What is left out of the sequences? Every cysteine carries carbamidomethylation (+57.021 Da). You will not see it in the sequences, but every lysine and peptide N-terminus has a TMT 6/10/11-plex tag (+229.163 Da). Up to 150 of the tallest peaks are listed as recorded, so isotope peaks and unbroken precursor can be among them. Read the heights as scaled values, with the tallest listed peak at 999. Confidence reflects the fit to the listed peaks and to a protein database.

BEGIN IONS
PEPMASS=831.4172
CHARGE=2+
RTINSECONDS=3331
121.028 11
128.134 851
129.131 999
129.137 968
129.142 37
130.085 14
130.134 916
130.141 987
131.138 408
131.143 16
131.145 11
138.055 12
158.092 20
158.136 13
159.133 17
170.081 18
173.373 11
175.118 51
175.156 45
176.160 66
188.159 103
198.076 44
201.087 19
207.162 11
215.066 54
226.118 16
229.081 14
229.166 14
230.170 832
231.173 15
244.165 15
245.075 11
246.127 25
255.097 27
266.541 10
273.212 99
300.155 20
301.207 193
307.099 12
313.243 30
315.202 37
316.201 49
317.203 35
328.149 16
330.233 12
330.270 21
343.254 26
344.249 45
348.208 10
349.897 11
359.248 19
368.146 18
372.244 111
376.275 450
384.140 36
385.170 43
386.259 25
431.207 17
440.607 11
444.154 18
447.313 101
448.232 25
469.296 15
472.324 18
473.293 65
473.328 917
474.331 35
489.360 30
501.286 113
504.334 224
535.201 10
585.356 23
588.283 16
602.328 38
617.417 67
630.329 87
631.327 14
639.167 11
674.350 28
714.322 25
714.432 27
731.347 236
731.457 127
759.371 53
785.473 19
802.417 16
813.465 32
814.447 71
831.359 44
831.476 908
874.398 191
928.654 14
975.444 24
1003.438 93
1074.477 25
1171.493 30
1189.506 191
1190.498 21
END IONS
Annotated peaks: 376.275 is y(1); 473.328 is y(2); 301.207 is b(1); 372.244 is b(2); 501.286 is b(3); 630.329 is b(4); 759.371 is b(5); 874.398 is b(6); 1003.438 is b(7); 1074.477 is b(8); 1189.506 is b(9); 359.248 is y(1)-NH3; 1171.493 is b(9)-H2O; 273.212 is a(1); 344.249 is a(2); 473.293 is a(3); 975.444 is a(7); 201.087 is internal AE; 245.075 is internal ED; 230.170 is whole tag; 128.134 is reporter ion; 129.131 is reporter ion; 129.137 is reporter ion; 129.142 is reporter ion; 130.134 is reporter ion; 130.141 is reporter ion; 131.138 is reporter ion; 131.143 is reporter ion; 131.145 is reporter ion; 231.173 is whole tag M+1; 474.331 is y(2) M+1; 631.327 is b(4) M+1
Candidates, best first: {"AAEEEDEADPK": 0.99}
Modifications: only the fixed ones
Molecular formula: C64[13C]8H114N14[15N]2O28
Monoisotopic mass: 1660.8198 Da
Taxon: Homo sapiens
Precursor neutral mass: 1660.820 Da

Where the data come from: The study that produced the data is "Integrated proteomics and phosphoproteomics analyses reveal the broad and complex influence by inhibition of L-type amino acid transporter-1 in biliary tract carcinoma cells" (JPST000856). The biological material was derived from Homo sapiens. The sample: strain: KKU-100; material: biliary tract cancer cells; extract: whole proteome. The sample was digested using trypsin. Instrument: Q Exactive.